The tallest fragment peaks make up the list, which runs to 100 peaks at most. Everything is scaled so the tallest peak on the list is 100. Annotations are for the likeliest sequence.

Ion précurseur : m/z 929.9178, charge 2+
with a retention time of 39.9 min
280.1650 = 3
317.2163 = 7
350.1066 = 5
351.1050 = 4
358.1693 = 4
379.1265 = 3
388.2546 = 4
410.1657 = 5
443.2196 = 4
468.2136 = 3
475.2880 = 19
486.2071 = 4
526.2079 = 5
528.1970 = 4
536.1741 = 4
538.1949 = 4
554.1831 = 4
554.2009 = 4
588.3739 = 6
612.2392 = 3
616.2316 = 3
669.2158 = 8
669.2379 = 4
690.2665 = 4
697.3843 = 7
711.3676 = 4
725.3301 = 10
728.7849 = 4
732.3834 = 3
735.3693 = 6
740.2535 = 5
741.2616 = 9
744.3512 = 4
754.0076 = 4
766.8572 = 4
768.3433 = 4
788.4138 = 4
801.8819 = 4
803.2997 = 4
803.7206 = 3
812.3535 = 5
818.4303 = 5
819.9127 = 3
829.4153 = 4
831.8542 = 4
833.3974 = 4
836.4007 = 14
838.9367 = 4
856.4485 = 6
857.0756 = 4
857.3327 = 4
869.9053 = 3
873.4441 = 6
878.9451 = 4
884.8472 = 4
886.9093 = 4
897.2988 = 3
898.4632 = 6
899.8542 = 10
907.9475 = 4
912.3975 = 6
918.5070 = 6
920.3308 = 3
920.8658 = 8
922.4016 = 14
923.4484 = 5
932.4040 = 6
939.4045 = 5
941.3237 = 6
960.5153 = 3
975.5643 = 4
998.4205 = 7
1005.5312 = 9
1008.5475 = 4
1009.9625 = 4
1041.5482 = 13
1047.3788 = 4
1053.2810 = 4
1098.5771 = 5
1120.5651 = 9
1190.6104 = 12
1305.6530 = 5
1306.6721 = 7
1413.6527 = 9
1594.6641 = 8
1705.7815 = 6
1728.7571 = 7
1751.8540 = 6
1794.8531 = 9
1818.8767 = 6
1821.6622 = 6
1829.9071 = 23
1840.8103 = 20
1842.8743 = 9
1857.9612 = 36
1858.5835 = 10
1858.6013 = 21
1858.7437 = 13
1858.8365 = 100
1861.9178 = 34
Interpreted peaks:
y3 +IGK: 317.2163
y4 +A: 388.2546
y5 +S: 475.2880
y6 +L: 588.3739
y9 +C(+57.02)AV: 918.5070
y10 +S: 1005.5312
y12 +AN: 1190.6104
y13 +D: 1305.6530
b3 +SDM(+15.99): 350.1066
b5 +GF: 554.1831
b6 +D: 669.2158
b7 +A: 740.2535
b9 +NS: 941.3237
b5-18: 536.1741
prec: 1858.8365
Ranking:
1. SDM(+15.99)GFDANSC(+57.02)AVLSAIGK (0.90)
PTMs: oxidation on M3 and carbamidomethylation on C10
Formula: C76H123N21O29S2
Monoisotopic mass: 1857.8237 Da
Explained intensity: 26%
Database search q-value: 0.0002
Protein: S-adenosylmethionine synthase (metK, P0A819)
Residues: 81-98
Protein's organism: Escherichia coli
Observed mass: 1857.821 Da
Specificity: one end was not made by the enzyme
Residues whose order the peaks leave open: S1-M3, G4-F5, C10-V12, I16-K18

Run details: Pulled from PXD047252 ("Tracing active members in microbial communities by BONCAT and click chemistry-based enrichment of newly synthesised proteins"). Species listed for the study: Saccharomyces cerevisiae and Escherichia coli str. K-12 substr. W3110. Experimental condition: extract: newly synthesised protein eluate (amino acid-blocked streptavidin beads). Proteins were digested with trypsin. Instrument: Bruker Daltonics timsTOF series.